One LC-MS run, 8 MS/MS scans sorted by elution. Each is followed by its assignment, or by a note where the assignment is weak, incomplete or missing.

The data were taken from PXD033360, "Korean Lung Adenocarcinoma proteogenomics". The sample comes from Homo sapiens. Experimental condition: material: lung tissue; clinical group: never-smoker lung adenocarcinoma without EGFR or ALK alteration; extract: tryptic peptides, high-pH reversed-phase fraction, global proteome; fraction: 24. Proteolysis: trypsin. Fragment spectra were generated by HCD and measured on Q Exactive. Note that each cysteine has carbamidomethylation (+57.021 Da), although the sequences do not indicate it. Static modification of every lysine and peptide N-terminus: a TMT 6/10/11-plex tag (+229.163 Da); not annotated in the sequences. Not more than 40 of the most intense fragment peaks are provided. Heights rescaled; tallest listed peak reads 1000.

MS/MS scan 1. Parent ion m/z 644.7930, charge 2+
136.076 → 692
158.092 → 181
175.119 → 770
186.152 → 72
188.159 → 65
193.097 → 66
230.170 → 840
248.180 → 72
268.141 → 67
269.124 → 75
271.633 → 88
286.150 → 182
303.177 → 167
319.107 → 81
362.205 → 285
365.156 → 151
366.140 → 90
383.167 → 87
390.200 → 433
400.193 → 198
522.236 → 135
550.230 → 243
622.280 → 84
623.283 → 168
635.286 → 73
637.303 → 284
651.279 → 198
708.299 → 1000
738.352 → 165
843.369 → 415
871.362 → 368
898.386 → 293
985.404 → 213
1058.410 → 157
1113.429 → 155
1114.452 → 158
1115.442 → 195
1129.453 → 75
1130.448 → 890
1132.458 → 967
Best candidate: CCTGYNQR with an M+1 precursor
Confidence in the match: firm, 99%
Modified residues: only the fixed ones | Organism: Homo sapiens | Stretches of unproven order: none
Peak annotations:
Imm-Y	136.076
y1-NH3+	158.092
y1+	175.119
intact tag	230.170
y2-NH3+	286.150
y2+	303.177
int(CTG)	319.107
a1+	362.205
b1+	390.200
y3-NH3+	400.193
a2+	522.236
b2+	550.230
a3+	623.283
prec-H2O++	635.286
y5+	637.303
b3+	651.279
b4+	708.299
y6+	738.352
a5+	843.369
b5+	871.362
y7+	898.386
b6+	985.404

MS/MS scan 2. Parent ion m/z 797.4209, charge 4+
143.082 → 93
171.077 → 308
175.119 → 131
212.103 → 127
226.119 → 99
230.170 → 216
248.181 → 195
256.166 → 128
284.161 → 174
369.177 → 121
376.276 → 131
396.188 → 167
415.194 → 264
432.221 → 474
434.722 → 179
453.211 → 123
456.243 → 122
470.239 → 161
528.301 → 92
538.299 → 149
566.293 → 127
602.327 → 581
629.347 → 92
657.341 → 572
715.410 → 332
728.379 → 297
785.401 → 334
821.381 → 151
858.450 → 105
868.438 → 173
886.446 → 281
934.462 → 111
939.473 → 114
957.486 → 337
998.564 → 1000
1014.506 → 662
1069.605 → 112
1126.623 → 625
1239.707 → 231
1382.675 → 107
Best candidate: GPSGEAGTAGPP(+15.99)GTP(+15.99)GPQGLLGAP(+15.99)GILGLP(+15.99)GSR
Confidence in the match: fair, 65%
Peak annotations:
int(P(+15.99)G-CO)	143.082
int(P(+15.99)G)	171.077
y1+	175.119
int(PQ)	226.119
intact tag	230.170
int(P(+15.99)GI)	284.161
int(PP(+15.99)GT)	369.177
int(P(+15.99)GPQ)	396.188
y4-NH3+	415.194
y4+	432.221
int(P(+15.99)GPQG)	453.211
b4+	528.301
int(P(+15.99)GPQGL)	566.293
y6+	602.327
a5+	629.347
b5+	657.341
y7+	715.410
b6+	728.379
b7+	785.401
a8+	858.450
b8-H2O+	868.438
b8+	886.446
b9-H2O+	939.473
b9+	957.486
y10+	998.564
b10+	1014.506
y11+	1069.605
y12+	1126.623
y13+	1239.707
b14+	1382.675

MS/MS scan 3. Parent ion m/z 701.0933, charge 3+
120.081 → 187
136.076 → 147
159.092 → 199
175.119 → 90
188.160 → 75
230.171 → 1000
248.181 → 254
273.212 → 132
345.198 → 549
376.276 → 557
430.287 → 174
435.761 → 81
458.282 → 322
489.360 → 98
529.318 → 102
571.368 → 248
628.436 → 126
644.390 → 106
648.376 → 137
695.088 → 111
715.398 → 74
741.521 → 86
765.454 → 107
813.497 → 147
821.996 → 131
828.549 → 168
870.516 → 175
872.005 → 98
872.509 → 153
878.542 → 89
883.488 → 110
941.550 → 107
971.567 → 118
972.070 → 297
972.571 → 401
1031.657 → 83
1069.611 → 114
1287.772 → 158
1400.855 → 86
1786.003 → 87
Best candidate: DILEIGAQWSILRK with an M+1 precursor
Confidence in the match: firm, 98%
Modified residues: only the fixed ones | Organism: Homo sapiens | Stretches of unproven order: W9-R13
Peak annotations:
Imm-W	159.092
intact tag	230.171
b1+	345.198
y1+	376.276
a2+	430.287
b2+	458.282
b3+	571.368
y3-NH3+	628.436
y9++	644.390
prec-NH3+++	695.088
y4-NH3+	741.521
y11++	765.454
b5+	813.497
y12++	821.996
y5-NH3+	828.549
b6+	870.516
y13++	878.542
b7+	941.550
y6+	1031.657
b8+	1069.611
y9+	1287.772
y10+	1400.855

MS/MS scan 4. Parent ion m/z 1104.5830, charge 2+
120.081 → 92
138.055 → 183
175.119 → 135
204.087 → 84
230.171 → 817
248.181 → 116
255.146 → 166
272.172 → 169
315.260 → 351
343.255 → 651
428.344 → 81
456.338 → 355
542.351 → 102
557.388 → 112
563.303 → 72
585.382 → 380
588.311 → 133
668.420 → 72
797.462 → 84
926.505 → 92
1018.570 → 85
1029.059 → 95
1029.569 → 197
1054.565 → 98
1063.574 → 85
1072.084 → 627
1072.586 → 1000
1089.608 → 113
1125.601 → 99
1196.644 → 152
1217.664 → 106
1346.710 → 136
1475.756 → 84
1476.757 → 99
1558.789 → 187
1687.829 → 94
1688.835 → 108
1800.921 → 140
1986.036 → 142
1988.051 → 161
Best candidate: LLEM(+15.99)EEQAAFLVGSATPR with an M+1 precursor
Confidence in the match: firm, 99%
Modified residues: oxidation on M4 | Organism: Homo sapiens | Stretches of unproven order: A9-V12, G13-T16
Peak annotations:
Imm-F	120.081
y1+	175.119
intact tag	230.171
y2-NH3+	255.146
y2+	272.172
a1+	315.260
b1+	343.255
a2+	428.344
b2+	456.338
a3+	557.388
b3+	585.382
y6+	588.311
b4-CH4SO+	668.420
b5-CH4SO+	797.462
b6-CH4SO+	926.505
y10+	1018.570
b7-CH4SO+	1054.565
prec-CH4SO++	1072.084
y11-NH3+	1072.586
y11+	1089.608
b8-CH4SO+	1125.601
b9-CH4SO+	1196.644
y12+	1217.664
y13+	1346.710
y14+	1475.756
y14+ isotope	1476.757
y15-CH4SO+	1558.789
y16-CH4SO+	1687.829
y16-CH4SO+ isotope	1688.835
y17-CH4SO+	1800.921

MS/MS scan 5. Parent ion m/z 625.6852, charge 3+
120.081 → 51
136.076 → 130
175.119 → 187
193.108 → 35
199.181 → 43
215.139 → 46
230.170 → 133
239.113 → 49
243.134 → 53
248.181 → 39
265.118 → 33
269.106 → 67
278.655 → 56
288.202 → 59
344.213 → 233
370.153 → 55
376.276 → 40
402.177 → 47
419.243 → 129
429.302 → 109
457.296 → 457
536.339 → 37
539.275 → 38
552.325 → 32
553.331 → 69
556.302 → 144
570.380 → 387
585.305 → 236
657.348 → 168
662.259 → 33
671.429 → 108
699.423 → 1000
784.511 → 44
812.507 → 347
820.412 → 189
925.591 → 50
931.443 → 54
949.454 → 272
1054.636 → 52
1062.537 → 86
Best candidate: NLLELIEYTHMLR with an M+1 precursor
Confidence in the match: firm, 99%
Modified residues: only the fixed ones | Organism: Homo sapiens | Stretches of unproven order: none
Peak annotations:
Imm-Y	136.076
y1+	175.119
int(LE-CO)	215.139
intact tag	230.170
int(TH)	239.113
int(LE)	243.134
int(YT)	265.118
int(HM)	269.106
y4++	278.655
y2+	288.202
b1+	344.213
int(THM)	370.153
int(YTH)	402.177
y3+	419.243
a2+	429.302
b2+	457.296
y4-NH3+	539.275
y4+	556.302
b3+	570.380
y5+	657.348
a4+	671.429
b4+	699.423
a5+	784.511
b5+	812.507
y6+	820.412
b6+	925.591
y7-H2O+	931.443
y7+	949.454
b7+	1054.636
y8+	1062.537

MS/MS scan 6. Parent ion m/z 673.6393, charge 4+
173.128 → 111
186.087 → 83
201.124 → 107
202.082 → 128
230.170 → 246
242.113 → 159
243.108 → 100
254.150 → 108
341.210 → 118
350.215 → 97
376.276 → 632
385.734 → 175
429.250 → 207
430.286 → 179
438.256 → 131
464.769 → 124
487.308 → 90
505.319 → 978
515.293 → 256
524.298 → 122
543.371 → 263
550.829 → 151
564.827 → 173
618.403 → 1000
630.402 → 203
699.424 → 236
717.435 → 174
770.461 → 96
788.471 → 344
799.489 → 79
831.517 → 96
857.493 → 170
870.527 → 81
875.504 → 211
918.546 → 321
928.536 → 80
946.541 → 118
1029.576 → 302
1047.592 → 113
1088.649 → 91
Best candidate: SILSSASATVATVGQGISNVIEK with an M+1 precursor
Confidence in the match: firm, 99%
Modified residues: only the fixed ones | Organism: Homo sapiens | Stretches of unproven order: S1-I2, V10-Q15, G16-I17, N19-V20
Peak annotations:
int(LS-CO)	173.128
int(GQ)	186.087
int(LS)	201.124
int(SN)	202.082
intact tag	230.170
int(GQG)	243.108
y1+	376.276
b2+	430.286
y2-H2O+	487.308
y2+	505.319
b3+	543.371
y3+	618.403
b4+	630.402
b5-H2O+	699.424
b5+	717.435
b6-H2O+	770.461
b6+	788.471
y5+	831.517
b7-H2O+	857.493
b7+	875.504
y6+	918.546
b8-H2O+	928.536
b8+	946.541
b9-H2O+	1029.576
b9+	1047.592
y8+	1088.649

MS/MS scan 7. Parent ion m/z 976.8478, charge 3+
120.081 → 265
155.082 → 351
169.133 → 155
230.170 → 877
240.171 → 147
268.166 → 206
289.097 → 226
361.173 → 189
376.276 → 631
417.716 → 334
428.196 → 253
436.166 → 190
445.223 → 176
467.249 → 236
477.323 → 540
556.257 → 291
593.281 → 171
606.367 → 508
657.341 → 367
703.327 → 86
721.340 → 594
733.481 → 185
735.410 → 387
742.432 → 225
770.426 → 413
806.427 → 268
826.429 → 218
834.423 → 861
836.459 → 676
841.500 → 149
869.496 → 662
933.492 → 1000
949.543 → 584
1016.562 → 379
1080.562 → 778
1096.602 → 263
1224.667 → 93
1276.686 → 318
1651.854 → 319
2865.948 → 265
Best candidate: SM(+15.99)EQIVFPVPGICQFLTEETK with an M+1 precursor
Confidence in the match: firm, 99%
Modified residues: oxidation on M2 | Organism: Homo sapiens | Stretches of unproven order: S1-E3, P8-V9, P10-C13
Peak annotations:
Imm-F	120.081
int(PG)	155.082
intact tag	230.170
int(PGI)	268.166
int(CQ)	289.097
y1+	376.276
int(PGIC)	428.196
int(CQF)	436.166
y2+	477.323
int(PGICQ)	556.257
b3+	593.281
y3+	606.367
b4-CH4SO+	657.341
b4-H2O+	703.327
b4+	721.340
y4+	735.410
b5-CH4SO+	770.426
a5+	806.427
y12++	826.429
b5+	834.423
y5+	836.459
b6-CH4SO+	869.496
b6+	933.492
y6+	949.543
b7-CH4SO+	1016.562
b7+	1080.562
y7+	1096.602
y8+	1224.667
b9+	1276.686
y12+	1651.854

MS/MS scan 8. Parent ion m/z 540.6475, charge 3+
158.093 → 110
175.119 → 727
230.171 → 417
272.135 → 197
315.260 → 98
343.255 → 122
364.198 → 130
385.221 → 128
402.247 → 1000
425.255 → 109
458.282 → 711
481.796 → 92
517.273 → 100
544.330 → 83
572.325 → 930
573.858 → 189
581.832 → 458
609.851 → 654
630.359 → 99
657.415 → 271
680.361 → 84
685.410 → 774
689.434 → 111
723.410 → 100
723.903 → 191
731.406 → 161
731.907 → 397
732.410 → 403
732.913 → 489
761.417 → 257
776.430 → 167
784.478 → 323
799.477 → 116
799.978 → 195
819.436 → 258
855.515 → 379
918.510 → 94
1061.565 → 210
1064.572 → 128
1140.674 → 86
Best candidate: no reliable match